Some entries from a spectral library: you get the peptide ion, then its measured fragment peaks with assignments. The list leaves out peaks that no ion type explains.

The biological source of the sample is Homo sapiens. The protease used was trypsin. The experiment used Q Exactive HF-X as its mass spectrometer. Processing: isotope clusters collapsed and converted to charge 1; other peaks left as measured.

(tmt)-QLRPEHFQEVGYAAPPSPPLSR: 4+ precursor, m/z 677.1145
- 136.076: 25 "imm(Y)"
- 157.097: 4 "int VG"
- 175.119: 3 "y1"
- 185.092: 5 "int PS"
- 195.113: 3 "int PP"
- 282.145: 4 "int PPS"
- 472.287: 7 "y4"
- 552.313: 5 "y5-NH3"
- 569.342: 33 "y5"
- 656.372: 12 "y6"
- 735.413: 3 "y7-H2O"
- 753.425: 54 "y7"
- 832.467: 2 "y8-H2O"
- 850.477: 84 "y8"
- 853.510: 4 "b5"
- 921.514: 3 "y9"
- 990.568: 9 "b6"
- 1237.700: 9 "a8"
- 1265.694: 30 "b8"
- 1366.742: 22 "a9"
- 1377.711: 4 "b9-NH3"
- 1394.737: 68 "b9"
- 1465.810: 10 "a10"
- 1493.806: 22 "b10"
- 1533.806: 5 "b11-NH3"
- 1550.827: 100 "b11"
- 1685.896: 27 "a12"
- 1696.874: 2 "b12-NH3"
- 1713.891: 30 "b12"
- 1756.933: 3 "a13"
- 1784.927: 20 "b13"
- 1855.964: 5 "b14"
Assignment confidence: 99%

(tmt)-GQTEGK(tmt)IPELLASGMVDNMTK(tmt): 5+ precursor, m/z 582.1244
- 102.055: 3 "imm(E)"
- 104.053: 21 "imm(M)"
- 189.069: 3 "int GM"
- 198.087: 6 "int ASG-H2O"
- 199.108: 6 "int PE-CO"
- 216.098: 4 "int ASG"
- 227.103: 20 "int PE"
- 230.077: 3 "int DN"
- 230.170: 15 "whole tag"
- 276.101: 6 "int SGM"
- 340.187: 13 "int IPE"
- 376.276: 40 "y1"
- 415.251: 4 "b2"
- 477.324: 63 "y2"
- 590.354: 3 "y3-H2O"
- 608.364: 11 "y3"
- 722.407: 8 "y4"
- 819.424: 5 "y13(2+)"
- 820.408: 5 "y5-NH3"
- 837.435: 11 "y5"
- 936.504: 4 "y6"
- 1031.630: 8 "a6"
- 1041.609: 4 "b6-H2O"
- 1059.621: 69 "b6"
- 1144.711: 22 "a7"
- 1154.696: 6 "b7-H2O"
- 1172.705: 94 "b7"
- 1370.807: 10 "a9"
- 1398.801: 100 "b9"
- 1483.891: 10 "a10"
- 1511.885: 69 "b10"
- 1596.971: 3 "a11"
- 1624.969: 27 "b11"
- 1696.006: 8 "b12"
- 1783.042: 4 "b13"
- 1822.048: 9 "b14-H2O"
- 1840.059: 17 "b14"
Assignment confidence: 99%